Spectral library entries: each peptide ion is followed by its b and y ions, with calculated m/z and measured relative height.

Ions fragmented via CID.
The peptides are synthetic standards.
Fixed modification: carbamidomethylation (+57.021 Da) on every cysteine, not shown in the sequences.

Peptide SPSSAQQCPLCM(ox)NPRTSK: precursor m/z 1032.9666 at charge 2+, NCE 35
335.193 | 1% <y3>; 359.156 | 3% <b4>; 430.193 | 3% <b5>;
491.294 | 4% <y4>; 558.252 | 9% <b6>; 588.346 | 49% <y5>;
610.300 | 3% <y10++>; 686.310 | 16% <b7>; 702.389 | 20% <y6>;
754.344 | 3% <y12++>; 818.374 | 11% <y13++>; 846.341 | 22% <b8>;
849.425 | 15% <y7>; 853.892 | 12% <y14++>; 865.874 | 22% <b15++>;
897.408 | 35% <y15++>; 940.924 | 49% <y16++>; 943.394 | 2% <b9>;
959.914 | 6% <b17++>; 989.451 | 13% <y17++>; 1009.455 | 40% <y8>;
1056.478 | 9% <b10>; 1122.539 | 5% <y9>; 1216.509 | 10% <b11>;
1219.592 | 100% <y10>; 1363.544 | 10% <b12>; 1379.623 | 51% <y11>;
1477.587 | 18% <b13>; 1507.681 | 12% <y12>; 1574.640 | 1% <b14>;
1635.740 | 10% <y13>; 1706.777 | 2% <y14>; 1793.809 | 1% <y15>;
1880.841 | 1% <y16>

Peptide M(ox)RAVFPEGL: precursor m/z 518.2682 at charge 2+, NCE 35
189.123 | 8% <y2>; 304.144 | 1% <b2>; 311.163 | 1% <b5++>;
318.166 | 1% <y3>; 359.689 | 4% <b6++>; 375.181 | 1% <b3>;
415.219 | 91% <y4>; 424.210 | 14% <b7++>; 452.721 | 33% <b8++>;
474.249 | 34% <b4>; 562.287 | 30% <y5>; 621.318 | 100% <b5>;
661.356 | 1% <y6>; 718.370 | 1% <b6>; 732.393 | 1% <y7>;
847.413 | 24% <b7>; 888.494 | 1% <y8>; 904.435 | 6% <b8>

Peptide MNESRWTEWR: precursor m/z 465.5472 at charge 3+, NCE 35
175.119 | 1% <y1>; 181.103 | 1% <y2++>; 246.091 | 6% <b2>;
296.148 | 1% <y4++>; 309.637 | 1% <b5++>; 361.198 | 9% <y2>;
375.133 | 3% <b3>; 389.188 | 1% <y5++>; 402.677 | 1% <b6++>;
453.200 | 1% <b7++>; 467.238 | 1% <y6++>; 490.241 | 5% <y3>;
510.754 | 12% <y7++>; 517.722 | 3% <b8++>; 575.275 | 37% <y8++>;
591.289 | 3% <y4>; 610.761 | 1% <b9++>; 618.266 | 1% <b5>;
632.297 | 100% <y9++>; 777.368 | 1% <y5>; 804.346 | 1% <b6>;
905.393 | 1% <b7>; 1034.436 | 1% <b8>

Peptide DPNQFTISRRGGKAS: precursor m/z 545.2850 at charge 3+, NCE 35
177.087 | 2% <y2>; 210.116 | 1% <y5++>; 213.087 | 4% <b2>;
288.167 | 1% <y6++>; 305.182 | 1% <y3>; 327.130 | 4% <b3>;
362.203 | 2% <y4>; 366.217 | 3% <y7++>; 409.733 | 3% <y8++>;
419.225 | 3% <y5>; 455.188 | 10% <b4>; 466.275 | 13% <y9++>;
516.799 | 42% <y10++>; 530.265 | 8% <b9++>; 575.326 | 3% <y6>;
590.333 | 39% <y11++>; 602.257 | 5% <b5>; 608.315 | 4% <b10++>;
636.826 | 4% <b11++>; 654.363 | 52% <y12++>; 665.337 | 2% <b12++>;
703.305 | 18% <b6>; 711.384 | 100% <y13++>; 729.384 | 17% <b13++>;
731.427 | 2% <y7>; 759.910 | 14% <y14++>; 764.903 | 10% <b14++>;
816.389 | 1% <b7>; 818.459 | 2% <y8>; 903.421 | 1% <b8>;
931.543 | 1% <y9>; 1059.522 | 1% <b9>; 1179.659 | 1% <y11>;
1215.623 | 1% <b10>

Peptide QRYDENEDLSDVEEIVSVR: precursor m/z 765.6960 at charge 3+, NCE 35
230.648 | 1% <y4++>; 274.187 | 7% <y2>; 282.132 | 1% <b4++>;
285.167 | 1% <b2>; 287.190 | 1% <y5++>; 346.654 | 1% <b5++>;
361.219 | 46% <y3>; 416.232 | 2% <y7++>; 448.230 | 1% <b3>;
460.288 | 38% <y4>; 465.766 | 2% <y8++>; 468.196 | 2% <b7++>;
523.280 | 3% <y9++>; 525.710 | 6% <b8++>; 563.257 | 3% <b4>;
566.796 | 2% <y10++>; 573.372 | 28% <y5>; 582.252 | 13% <b9++>;
623.338 | 4% <y11++>; 625.768 | 8% <b10++>; 680.851 | 2% <y12++>;
683.281 | 30% <b11++>; 692.300 | 3% <b5>; 702.414 | 28% <y6>;
732.815 | 55% <b12++>; 745.373 | 5% <y13++>; 797.337 | 24% <b13++>;
802.394 | 2% <y14++>; 806.343 | 2% <b6>; 831.457 | 56% <y7>;
861.858 | 39% <b14++>; 866.915 | 2% <y15++>; 918.400 | 56% <b15++>;
924.429 | 2% <y16++>; 930.525 | 16% <y8>; 935.385 | 5% <b7>;
967.934 | 100% <b16++>; 1011.450 | 30% <b17++>; 1045.552 | 15% <y9>;
1050.412 | 6% <b8>; 1060.985 | 15% <b18++>; 1132.584 | 18% <y10>;
1163.496 | 6% <b9>; 1245.668 | 2% <y11>; 1250.528 | 2% <b10>;
1360.695 | 1% <y12>; 1365.555 | 3% <b11>; 1464.624 | 1% <b12>;
1593.666 | 1% <b13>; 1722.709 | 1% <b14>

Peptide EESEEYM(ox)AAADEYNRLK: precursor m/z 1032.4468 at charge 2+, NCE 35
346.124 | 6% <b3>; 416.298 | 4% <y3>; 475.167 | 2% <b4>;
504.759 | 1% <y8++>; 530.341 | 9% <y4>; 540.278 | 1% <y9++>;
604.210 | 14% <b5>; 649.314 | 2% <y11++>; 693.404 | 26% <y5>;
730.846 | 16% <y12++>; 767.273 | 6% <b6>; 795.367 | 17% <y13++>;
822.447 | 100% <y6>; 859.888 | 11% <y14++>; 902.852 | 5% <b15++>;
903.404 | 52% <y15++>; 914.308 | 6% <b7>; 937.474 | 44% <y7>;
959.394 | 11% <b16++>; 985.346 | 7% <b8>; 1008.511 | 55% <y8>;
1056.383 | 5% <b9>; 1079.548 | 44% <y9>; 1127.420 | 7% <b10>;
1150.585 | 51% <y10>; 1242.447 | 17% <b11>; 1297.620 | 19% <y11>;
1371.489 | 4% <b12>; 1460.684 | 24% <y12>; 1534.553 | 3% <b13>;
1589.726 | 4% <y13>; 1648.596 | 1% <b14>; 1718.769 | 1% <y14>;
1804.697 | 5% <b15>; 1805.801 | 1% <y15>; 1917.781 | 5% <b16>

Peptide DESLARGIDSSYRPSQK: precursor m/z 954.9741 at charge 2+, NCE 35
275.171 | 1% <y2>; 332.109 | 1% <b3>; 362.203 | 1% <y3>;
445.193 | 1% <b4>; 459.256 | 6% <y4>; 479.235 | 1% <b9++>;
516.230 | 1% <b5>; 534.259 | 1% <y9++>; 566.267 | 1% <b11++>;
615.357 | 3% <y5>; 619.312 | 1% <y11++>; 672.331 | 7% <b6>;
697.363 | 1% <y12++>; 725.850 | 11% <b13++>; 729.353 | 2% <b7>;
732.881 | 1% <y13++>; 774.376 | 1% <b14++>; 778.421 | 3% <y6>;
789.423 | 2% <y14++>; 817.892 | 3% <b15++>; 832.939 | 53% <y15++>;
842.437 | 30% <b8>; 865.453 | 4% <y7>; 897.461 | 100% <y16++>;
952.485 | 1% <y8>; 957.464 | 17% <b9>; 1044.496 | 1% <b10>;
1067.512 | 5% <y9>; 1131.528 | 2% <b11>; 1180.596 | 1% <y10>;
1237.617 | 10% <y11>; 1294.591 | 2% <b12>; 1393.718 | 1% <y12>;
1450.692 | 3% <b13>; 1464.755 | 1% <y13>; 1547.745 | 1% <b14>;
1577.839 | 1% <y14>; 1634.777 | 1% <b15>; 1664.871 | 1% <y15>;
1762.835 | 1% <b16>

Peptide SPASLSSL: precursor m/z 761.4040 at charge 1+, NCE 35
219.134 | 1% <y2>; 256.129 | 17% <b3>; 306.166 | 8% <y3>;
343.161 | 30% <b4>; 419.250 | 5% <y4>; 456.245 | 100% <b5>;
506.282 | 29% <y5>; 543.277 | 96% <b6>; 577.319 | 43% <y6>;
630.309 | 67% <b7>; 674.372 | 7% <y7>

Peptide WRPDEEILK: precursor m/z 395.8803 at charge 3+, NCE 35
147.113 | 18% <y1>; 172.097 | 1% <b2++>; 187.144 | 4% <y3++>;
251.665 | 2% <y4++>; 260.197 | 25% <y2>; 278.137 | 5% <b4++>;
316.187 | 1% <y5++>; 343.188 | 52% <b2>; 373.281 | 50% <y3>;
407.180 | 19% <b6++>; 422.227 | 59% <y7++>; 463.722 | 12% <b7++>;
500.277 | 100% <y8++>; 502.324 | 39% <y4>; 520.264 | 9% <b8++>;
555.267 | 4% <b4>; 631.366 | 12% <y5>; 684.310 | 7% <b5>;
746.393 | 6% <y6>; 813.353 | 5% <b6>; 843.446 | 4% <y7>;
926.437 | 4% <b7>

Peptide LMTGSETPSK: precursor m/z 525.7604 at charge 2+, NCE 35
234.145 | 1% <y2>; 245.132 | 22% <b2>; 281.148 | 1% <y5++>;
331.198 | 6% <y3>; 346.180 | 8% <b3>; 353.174 | 1% <y7++>;
403.698 | 8% <y8++>; 432.245 | 6% <y4>; 469.218 | 3% <y9++>;
490.233 | 1% <b5>; 561.288 | 3% <y5>; 619.276 | 2% <b6>;
648.320 | 5% <y6>; 705.341 | 16% <y7>; 720.323 | 5% <b7>;
806.389 | 100% <y8>; 817.376 | 1% <b8>; 904.408 | 1% <b9>;
937.430 | 2% <y9>

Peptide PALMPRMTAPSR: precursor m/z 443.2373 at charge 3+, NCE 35
169.097 | 7% <b2>; 175.119 | 1% <y1>; 180.106 | 1% <y3++>;
262.151 | 1% <y2>; 282.181 | 4% <b3>; 333.691 | 1% <b6++>;
359.204 | 2% <y3>; 399.212 | 2% <b7++>; 409.719 | 11% <y7++>;
413.222 | 4% <b4>; 430.241 | 1% <y4>; 449.736 | 1% <b8++>;
458.245 | 16% <y8++>; 485.254 | 1% <b9++>; 510.274 | 1% <b5>;
523.765 | 18% <y9++>; 531.289 | 1% <y5>; 533.780 | 1% <b10++>;
577.296 | 1% <b11++>; 580.307 | 100% <y10++>; 615.826 | 53% <y11++>;
662.329 | 1% <y6>; 666.376 | 1% <b6>; 797.416 | 1% <b7>;
898.464 | 1% <b8>; 969.501 | 1% <b9>